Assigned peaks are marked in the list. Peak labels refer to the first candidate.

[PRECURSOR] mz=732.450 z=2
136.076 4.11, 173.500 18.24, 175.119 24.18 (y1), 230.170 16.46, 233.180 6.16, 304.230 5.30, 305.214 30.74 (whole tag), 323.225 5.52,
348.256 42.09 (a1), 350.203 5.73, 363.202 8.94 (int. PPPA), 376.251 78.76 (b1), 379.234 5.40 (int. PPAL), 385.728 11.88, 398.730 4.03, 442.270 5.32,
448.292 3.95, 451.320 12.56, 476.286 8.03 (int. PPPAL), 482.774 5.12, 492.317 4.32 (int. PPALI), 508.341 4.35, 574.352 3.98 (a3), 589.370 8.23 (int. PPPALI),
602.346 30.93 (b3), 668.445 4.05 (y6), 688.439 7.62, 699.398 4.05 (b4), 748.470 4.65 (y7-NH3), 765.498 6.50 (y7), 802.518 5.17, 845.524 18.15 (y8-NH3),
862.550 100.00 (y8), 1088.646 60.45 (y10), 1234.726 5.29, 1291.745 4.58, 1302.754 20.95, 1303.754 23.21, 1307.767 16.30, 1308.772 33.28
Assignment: (tmtpro)-APEPPPALIVR [very strong, 99%]
Modifications: a TMTpro tag on the N-terminus
Formula: C62[13C]7H115N15[15N]2O17
Theoretical neutral mass: 1462.8832 Da
Cleavages seen: 5 of 10
Protein: 3'-5' RNA helicase YTHDC2 (Ythdc2, A0A8I5ZKH1)
Taxon: Rattus norvegicus
Order not fixed by the main ion series: P2-E3, P6-V10

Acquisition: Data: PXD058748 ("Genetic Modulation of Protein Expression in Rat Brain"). Sample source (organism): Rattus norvegicus. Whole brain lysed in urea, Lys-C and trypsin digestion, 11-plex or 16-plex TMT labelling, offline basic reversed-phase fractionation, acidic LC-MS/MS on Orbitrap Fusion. Sample conditions: material: whole brain. The digest was prepared with trypsin. How were the spectra acquired? On Orbitrap Fusion, using HCD.